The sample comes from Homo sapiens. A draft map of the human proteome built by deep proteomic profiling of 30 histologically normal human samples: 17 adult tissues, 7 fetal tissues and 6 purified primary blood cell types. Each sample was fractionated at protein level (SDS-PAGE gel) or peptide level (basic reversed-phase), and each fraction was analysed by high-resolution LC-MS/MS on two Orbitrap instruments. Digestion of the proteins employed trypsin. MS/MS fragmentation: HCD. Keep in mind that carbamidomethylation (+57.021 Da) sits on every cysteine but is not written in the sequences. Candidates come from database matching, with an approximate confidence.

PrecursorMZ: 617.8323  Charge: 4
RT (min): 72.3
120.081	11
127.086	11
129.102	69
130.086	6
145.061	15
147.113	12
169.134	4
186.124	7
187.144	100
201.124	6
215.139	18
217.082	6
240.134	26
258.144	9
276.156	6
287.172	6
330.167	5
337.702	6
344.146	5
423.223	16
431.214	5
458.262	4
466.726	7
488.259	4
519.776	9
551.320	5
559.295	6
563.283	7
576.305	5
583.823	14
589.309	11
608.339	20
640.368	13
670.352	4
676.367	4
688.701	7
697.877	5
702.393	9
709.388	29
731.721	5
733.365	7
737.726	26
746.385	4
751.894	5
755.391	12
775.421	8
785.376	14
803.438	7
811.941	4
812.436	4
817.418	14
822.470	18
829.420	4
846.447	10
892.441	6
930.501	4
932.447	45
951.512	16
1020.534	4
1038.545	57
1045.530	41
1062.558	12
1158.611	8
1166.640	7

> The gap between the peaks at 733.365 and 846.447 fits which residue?
The separation is 113.082, consistent with leucine or isoleucine (L/I) at residue mass 113.084.

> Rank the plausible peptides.
[+43.0058]-TLFGRDLLDDLKSELTGKFEK
Certainty: very high, 99%
Also possible: -

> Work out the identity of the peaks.
y1 +K: 147.11
y2 +E: 276.16
y3 +F: 423.22
y4 +K: 551.32
y5 +G: 608.34
y6 +T: 709.39
y7 +L: 822.47
y8 +E: 951.51
y9 +S: 1038.55
y9^2+: 519.78
y10 +K: 1166.64
y10^2+: 583.82
y11^2+ +L: 640.37
y12^2+ +D: 697.88
y13^2+ +D: 755.39
y14^2+ +L: 811.94
y18^3+: 688.70
y19^3+ +F: 737.73
y20^3+ +L: 775.42
b1 +[+43.0058]-T: 145.06
b2 +L: 258.14
b6: 733.37
b7 +L: 846.45
b19^3+: 731.72
y1-H2O: 129.10
y1-NH3: 130.09
y9-H2O: 1020.53
y13-H2O^2+: 746.39
b2-H2O: 240.13
b7-NH3: 829.42
int GK: 186.12
int LT-CO: 187.14
int LT: 215.14
int SE: 217.08
int TGK: 287.17
int SEL: 330.17
int LDD: 344.15
int SELT: 431.21
int LKSE: 458.26
F immonium: 120.08
y14^2+ M+1: 812.44

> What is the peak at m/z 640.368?
The m/z 640.368 peak is y11^2+, meaning the last 11 residues (LKSELTGKFEK), charge 2+.

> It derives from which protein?
Annexin A5 (ANXA5, P08758), residues 59 to 79.

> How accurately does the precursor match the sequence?
From the calculated m/z, 617.8312, an error of +1.7 ppm follows.